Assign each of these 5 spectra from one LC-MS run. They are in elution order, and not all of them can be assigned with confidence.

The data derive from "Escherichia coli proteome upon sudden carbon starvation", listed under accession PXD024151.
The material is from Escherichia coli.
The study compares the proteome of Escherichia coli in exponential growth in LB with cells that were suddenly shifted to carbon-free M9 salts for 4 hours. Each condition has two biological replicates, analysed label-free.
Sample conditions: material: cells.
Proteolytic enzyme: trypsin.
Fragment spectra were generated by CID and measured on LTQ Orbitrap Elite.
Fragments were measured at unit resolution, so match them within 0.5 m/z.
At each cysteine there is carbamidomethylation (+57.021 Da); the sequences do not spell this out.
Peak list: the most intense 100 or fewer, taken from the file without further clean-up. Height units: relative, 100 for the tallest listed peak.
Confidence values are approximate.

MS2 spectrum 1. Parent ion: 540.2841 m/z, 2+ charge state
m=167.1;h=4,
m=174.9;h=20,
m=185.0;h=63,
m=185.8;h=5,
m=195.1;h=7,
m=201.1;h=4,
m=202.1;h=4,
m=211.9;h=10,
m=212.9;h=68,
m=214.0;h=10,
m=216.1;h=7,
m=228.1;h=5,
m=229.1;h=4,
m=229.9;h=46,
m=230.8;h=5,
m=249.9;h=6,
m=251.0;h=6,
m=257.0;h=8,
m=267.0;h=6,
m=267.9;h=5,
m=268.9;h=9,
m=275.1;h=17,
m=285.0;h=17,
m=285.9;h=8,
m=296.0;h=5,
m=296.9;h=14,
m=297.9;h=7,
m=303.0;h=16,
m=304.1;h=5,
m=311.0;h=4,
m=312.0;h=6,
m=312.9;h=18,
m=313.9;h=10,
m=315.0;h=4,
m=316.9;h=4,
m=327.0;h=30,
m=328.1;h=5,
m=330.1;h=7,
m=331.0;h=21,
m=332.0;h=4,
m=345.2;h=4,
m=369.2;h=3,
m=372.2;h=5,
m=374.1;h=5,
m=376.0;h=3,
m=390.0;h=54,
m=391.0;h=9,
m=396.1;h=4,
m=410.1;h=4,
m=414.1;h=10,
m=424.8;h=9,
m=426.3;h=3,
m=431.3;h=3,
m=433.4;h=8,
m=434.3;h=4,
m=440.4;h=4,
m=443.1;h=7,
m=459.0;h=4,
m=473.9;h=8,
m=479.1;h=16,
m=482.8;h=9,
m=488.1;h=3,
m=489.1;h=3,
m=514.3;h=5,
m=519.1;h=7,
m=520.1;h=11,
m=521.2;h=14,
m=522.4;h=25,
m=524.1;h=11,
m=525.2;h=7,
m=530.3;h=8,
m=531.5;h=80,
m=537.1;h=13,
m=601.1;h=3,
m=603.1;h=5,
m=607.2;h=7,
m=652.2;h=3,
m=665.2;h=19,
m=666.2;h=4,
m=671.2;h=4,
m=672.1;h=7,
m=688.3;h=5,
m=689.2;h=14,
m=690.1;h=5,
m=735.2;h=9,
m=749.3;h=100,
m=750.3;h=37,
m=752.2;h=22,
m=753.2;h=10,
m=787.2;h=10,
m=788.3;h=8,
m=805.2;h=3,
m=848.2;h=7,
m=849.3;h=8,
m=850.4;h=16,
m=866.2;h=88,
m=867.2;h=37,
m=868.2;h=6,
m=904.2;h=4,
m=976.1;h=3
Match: LVNSQFSQR isolated at M+1
Match confidence: probable, 90%
Other contenders: none
Peaks accounted for: 866.2 = y(7)+ | 531.5 = precursor-NH3++ | 212.9 = b(2)+ | 185.0 = a(2)+ | 390.0 = y(3)+ | 867.2 = y(7)+ iso1 | 327.0 = b(3)+ | 752.2 = y(6)+ | 174.9 = y(1)+ | 665.2 = y(5)+ | 285.0 = y(2)-H2O+ | 303.0 = y(2)+ | 689.2 = b(6)+ | 537.1 = y(4)+ | 520.1 = y(4)-NH3+ | 524.1 = b(5)-H2O+ | 753.2 = y(6)+ iso1 | 414.1 = b(4)+ | 268.9 = y(4)++ | 391.0 = y(3)+ iso1 | 433.4 = y(7)++ | 195.1 = b(2)-H2O+ | 848.2 = y(7)-H2O+ | 519.1 = y(4)-H2O+ | 672.1 = b(6)-NH3+ | 690.1 = b(6)+ iso1 | 666.2 = y(5)+ iso1 | 671.2 = b(6)-H2O+ | 904.2 = b(8)+ | 396.1 = b(4)-H2O+

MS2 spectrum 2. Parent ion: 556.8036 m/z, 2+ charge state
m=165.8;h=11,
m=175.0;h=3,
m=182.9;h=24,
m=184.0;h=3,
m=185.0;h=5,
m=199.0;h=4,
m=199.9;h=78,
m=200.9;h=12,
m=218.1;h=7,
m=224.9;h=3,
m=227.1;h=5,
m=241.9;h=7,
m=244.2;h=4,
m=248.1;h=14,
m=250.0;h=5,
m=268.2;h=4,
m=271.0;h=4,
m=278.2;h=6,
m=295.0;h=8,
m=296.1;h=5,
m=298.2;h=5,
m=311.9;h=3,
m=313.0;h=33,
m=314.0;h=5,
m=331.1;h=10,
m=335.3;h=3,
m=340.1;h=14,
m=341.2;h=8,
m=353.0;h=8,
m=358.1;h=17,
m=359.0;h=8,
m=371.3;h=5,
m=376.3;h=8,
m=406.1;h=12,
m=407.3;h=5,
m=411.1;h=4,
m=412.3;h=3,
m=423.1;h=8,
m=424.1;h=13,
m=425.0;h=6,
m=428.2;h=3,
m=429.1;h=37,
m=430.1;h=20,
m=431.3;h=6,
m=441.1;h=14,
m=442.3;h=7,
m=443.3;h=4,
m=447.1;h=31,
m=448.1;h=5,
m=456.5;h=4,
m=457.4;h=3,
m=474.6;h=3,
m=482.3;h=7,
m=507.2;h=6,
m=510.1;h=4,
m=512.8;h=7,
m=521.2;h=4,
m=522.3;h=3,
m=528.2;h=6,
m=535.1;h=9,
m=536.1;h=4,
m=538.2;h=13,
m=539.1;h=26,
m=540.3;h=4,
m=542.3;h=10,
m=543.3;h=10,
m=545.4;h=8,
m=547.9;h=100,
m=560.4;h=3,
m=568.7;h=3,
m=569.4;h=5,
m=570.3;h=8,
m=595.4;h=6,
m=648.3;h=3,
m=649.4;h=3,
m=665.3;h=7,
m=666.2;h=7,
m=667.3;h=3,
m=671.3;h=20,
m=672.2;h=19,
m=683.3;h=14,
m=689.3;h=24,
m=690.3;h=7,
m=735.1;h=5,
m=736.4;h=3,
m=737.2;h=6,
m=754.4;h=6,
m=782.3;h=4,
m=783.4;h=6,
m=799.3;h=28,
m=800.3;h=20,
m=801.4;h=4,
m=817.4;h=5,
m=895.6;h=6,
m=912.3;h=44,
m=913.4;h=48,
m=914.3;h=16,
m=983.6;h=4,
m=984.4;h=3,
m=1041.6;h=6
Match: AQLQ(-nh3)EIAQTK
Match confidence: possible, 50%
Other contenders: AQLQEIAQ(-nh3)TK, unlikely, 20%
Peaks accounted for (top candidate): 547.9 = precursor-H2O++ | 199.9 = b(2)+ | 913.4 = y(8)+ | 429.1 = y(4)-H2O+ | 313.0 = b(3)+ | 447.1 = y(4)+ | 182.9 = b(2)-NH3+ | 689.3 = y(6)+ | 671.3 = y(6)-H2O+ | 800.3 = y(7)+ | 358.1 = y(3)-H2O+ | 914.3 = y(8)+ iso1 | 248.1 = y(2)+ | 424.1 = b(4)+ | 406.1 = b(4)-H2O+ | 542.3 = y(5)-H2O+ | 535.1 = b(5)-H2O+ | 295.0 = b(3)-H2O+ | 666.2 = b(6)+ | 690.3 = y(6)+ iso1 | 737.2 = b(7)+ | 448.1 = y(4)+ iso1 | 782.3 = y(7)-H2O+ | 801.4 = y(7)+ iso1 | 667.3 = b(6)+ iso1 | 648.3 = b(6)-H2O+

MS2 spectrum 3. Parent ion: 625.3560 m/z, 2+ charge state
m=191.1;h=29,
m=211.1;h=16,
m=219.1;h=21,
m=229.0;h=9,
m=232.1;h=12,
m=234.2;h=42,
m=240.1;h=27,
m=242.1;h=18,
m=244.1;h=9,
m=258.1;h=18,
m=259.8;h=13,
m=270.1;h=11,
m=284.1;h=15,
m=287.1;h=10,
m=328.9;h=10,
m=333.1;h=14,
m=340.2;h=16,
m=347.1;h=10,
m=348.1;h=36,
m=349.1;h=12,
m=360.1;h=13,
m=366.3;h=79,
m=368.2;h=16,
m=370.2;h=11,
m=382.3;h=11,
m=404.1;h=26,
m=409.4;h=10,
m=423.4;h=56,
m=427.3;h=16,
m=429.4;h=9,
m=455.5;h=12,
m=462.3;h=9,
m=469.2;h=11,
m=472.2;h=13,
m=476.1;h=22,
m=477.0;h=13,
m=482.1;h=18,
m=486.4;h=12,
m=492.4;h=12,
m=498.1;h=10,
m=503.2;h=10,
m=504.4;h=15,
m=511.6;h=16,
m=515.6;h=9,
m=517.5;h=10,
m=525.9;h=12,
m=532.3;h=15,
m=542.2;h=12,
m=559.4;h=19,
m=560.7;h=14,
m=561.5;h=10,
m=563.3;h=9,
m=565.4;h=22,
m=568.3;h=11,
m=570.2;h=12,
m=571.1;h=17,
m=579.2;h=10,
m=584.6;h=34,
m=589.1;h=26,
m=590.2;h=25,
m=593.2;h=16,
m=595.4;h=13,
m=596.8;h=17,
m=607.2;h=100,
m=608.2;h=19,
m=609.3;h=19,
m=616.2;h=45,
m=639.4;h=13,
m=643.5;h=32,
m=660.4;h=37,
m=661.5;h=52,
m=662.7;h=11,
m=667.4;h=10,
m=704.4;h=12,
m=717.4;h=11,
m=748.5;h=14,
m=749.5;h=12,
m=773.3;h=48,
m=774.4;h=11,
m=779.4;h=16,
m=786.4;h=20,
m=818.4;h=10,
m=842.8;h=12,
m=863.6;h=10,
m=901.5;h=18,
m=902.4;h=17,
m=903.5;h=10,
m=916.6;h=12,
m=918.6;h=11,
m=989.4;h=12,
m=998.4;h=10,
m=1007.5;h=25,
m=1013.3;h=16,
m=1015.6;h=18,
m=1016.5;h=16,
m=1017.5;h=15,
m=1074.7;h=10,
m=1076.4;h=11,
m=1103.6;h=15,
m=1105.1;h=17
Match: FAEKLQQAVSK isolated at M+1
Match confidence: confident, 99%
Other contenders: none
Peaks accounted for: 423.4 = b(7)++ | 773.3 = y(7)+ | 616.2 = precursor-H2O++ | 234.2 = y(2)+ | 660.4 = y(6)+ | 348.1 = b(3)+ | 191.1 = a(2)+ | 404.1 = y(4)+ | 589.1 = b(5)+ | 476.1 = b(4)+ | 219.1 = b(2)+ | 901.5 = y(8)+ | 1015.6 = b(9)+ | 532.3 = y(5)+ | 333.1 = y(3)+ | 774.4 = y(7)+ iso1 | 717.4 = b(6)+ | 998.4 = b(9)-NH3+

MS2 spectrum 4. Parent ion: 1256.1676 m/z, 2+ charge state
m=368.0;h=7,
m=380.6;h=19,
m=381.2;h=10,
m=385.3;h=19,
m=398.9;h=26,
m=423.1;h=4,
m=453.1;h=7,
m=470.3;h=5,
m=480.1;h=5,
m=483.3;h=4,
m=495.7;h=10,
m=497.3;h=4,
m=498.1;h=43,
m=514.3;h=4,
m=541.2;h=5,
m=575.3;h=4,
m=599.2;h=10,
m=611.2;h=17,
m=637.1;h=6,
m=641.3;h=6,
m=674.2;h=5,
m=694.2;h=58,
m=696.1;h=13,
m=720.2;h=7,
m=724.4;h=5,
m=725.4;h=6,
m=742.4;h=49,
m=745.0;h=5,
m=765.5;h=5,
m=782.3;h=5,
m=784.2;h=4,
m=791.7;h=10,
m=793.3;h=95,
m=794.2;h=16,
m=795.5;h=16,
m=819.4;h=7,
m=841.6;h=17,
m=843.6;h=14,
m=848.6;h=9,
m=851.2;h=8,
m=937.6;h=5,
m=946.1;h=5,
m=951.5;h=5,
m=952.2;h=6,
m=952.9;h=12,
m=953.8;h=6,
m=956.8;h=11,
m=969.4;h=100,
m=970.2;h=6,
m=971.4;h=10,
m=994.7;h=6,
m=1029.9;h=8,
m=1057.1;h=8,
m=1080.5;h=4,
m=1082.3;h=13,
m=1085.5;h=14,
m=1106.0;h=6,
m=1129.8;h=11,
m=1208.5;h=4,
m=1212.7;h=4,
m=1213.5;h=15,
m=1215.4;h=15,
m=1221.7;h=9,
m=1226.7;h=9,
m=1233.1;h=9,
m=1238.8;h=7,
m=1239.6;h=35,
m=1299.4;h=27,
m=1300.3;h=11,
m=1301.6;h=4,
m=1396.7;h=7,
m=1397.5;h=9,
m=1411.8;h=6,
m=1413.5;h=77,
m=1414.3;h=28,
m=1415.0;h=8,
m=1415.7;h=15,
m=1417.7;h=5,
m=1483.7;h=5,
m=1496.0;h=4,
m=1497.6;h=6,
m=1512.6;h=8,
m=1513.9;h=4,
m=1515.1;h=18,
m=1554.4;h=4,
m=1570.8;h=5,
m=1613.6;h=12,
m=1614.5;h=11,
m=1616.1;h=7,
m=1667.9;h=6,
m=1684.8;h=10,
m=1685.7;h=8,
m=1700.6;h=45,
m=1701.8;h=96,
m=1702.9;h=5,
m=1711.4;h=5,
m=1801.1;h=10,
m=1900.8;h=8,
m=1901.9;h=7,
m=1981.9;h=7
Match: VN(-nh3)SDVLTVSTVNSQDQVTQKPLR
Match confidence: possible, 60%
Other contenders: none
Peaks accounted for: 969.4 = y(8)+ | 793.3 = b(8)-H2O+ | 1413.5 = y(12)+ | 694.2 = b(7)-H2O+ | 742.4 = y(6)+ | 1700.6 = y(15)+ | 498.1 = b(5)+ | 1414.3 = y(12)+ iso1 | 1299.4 = b(13)+ or y(11)+ | 398.9 = b(4)+ | 385.3 = y(3)+ | 841.6 = y(7)+ | 611.2 = b(6)+ | 1613.6 = y(14)+ | 1614.5 = y(14)+ iso1 | 971.4 = a(10)+ | 1512.6 = y(13)+ | 1900.8 = y(17)+ | 1057.1 = y(19)++ | 1901.9 = y(17)+ iso1 | 368.0 = y(3)-NH3+ | 970.2 = y(8)+ iso1 | 725.4 = y(6)-NH3+ | 724.4 = y(6)-H2O+ | 480.1 = b(5)-H2O+ | 1080.5 = b(11)-H2O+

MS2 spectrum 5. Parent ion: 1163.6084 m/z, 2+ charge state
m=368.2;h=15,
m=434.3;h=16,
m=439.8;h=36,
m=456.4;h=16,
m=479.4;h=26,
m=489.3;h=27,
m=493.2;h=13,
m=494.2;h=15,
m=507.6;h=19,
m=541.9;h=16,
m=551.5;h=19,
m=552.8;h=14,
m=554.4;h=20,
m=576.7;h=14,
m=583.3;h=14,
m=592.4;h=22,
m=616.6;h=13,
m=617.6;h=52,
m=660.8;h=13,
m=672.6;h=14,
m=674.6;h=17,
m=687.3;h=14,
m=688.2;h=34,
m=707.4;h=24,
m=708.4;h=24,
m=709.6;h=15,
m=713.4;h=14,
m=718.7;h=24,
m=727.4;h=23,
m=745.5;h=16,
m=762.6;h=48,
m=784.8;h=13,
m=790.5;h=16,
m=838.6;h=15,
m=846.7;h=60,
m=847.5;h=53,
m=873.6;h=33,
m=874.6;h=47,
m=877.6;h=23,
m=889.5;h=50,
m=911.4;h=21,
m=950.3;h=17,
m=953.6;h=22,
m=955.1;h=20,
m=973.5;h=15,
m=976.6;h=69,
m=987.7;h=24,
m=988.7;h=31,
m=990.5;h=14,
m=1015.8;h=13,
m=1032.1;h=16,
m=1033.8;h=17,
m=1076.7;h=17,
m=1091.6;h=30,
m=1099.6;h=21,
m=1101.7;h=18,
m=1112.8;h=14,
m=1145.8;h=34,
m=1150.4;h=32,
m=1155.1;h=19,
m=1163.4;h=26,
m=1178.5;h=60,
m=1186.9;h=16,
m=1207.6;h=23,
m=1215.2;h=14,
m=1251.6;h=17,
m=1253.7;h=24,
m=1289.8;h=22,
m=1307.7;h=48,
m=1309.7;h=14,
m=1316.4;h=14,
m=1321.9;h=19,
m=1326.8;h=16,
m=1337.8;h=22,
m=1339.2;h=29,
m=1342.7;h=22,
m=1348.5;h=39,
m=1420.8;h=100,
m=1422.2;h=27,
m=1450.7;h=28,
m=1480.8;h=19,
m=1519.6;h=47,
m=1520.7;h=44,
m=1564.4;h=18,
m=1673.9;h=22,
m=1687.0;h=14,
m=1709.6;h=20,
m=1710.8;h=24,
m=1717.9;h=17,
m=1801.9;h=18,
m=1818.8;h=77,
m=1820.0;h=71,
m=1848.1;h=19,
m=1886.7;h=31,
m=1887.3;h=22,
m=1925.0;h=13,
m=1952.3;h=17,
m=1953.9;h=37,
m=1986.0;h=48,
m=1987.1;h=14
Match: VAAVVNN(-nh3)GVVLESDVDGLMQSVK
Match confidence: possible, 45%
Other contenders: VAAVVN(-nh3)NGVVLESDVDGLMQSVK, unlikely, 25%
Peaks accounted for (top candidate): 1420.8 = y(13)+ | 976.6 = y(9)+ | 1178.5 = y(11)+ | 889.5 = b(10)-NH3+ | 1307.7 = y(12)+ | 762.6 = y(7)+ | 1986.0 = y(19)+ | 1519.6 = y(14)+ | 1520.7 = y(14)+ iso1 | 1886.7 = y(18)+ | 1091.6 = y(10)+ | 877.6 = y(8)+ | 592.4 = y(5)+ | 554.4 = b(6)+ | 1848.1 = b(19)-H2O+ | 1717.9 = b(18)-NH3+ | 745.5 = y(7)-NH3+ | 790.5 = b(9)-NH3+ | 838.6 = y(16)++ | 1987.1 = y(19)+ iso1